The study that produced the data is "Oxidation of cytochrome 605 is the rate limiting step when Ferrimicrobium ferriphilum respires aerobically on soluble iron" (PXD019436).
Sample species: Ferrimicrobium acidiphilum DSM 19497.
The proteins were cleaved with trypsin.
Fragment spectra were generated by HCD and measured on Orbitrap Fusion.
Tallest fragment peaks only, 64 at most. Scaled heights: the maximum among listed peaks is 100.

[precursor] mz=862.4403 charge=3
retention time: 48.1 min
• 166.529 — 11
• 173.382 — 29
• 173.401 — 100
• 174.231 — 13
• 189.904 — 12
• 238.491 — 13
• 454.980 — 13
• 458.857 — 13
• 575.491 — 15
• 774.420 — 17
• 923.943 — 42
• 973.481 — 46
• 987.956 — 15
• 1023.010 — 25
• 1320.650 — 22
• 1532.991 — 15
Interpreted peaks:
y17++ 923.943
y18++ 973.481
y19++ 1023.010
Top hit: LLDAQVVGEGFENLTALGLAM[+15.9949]DHR - weak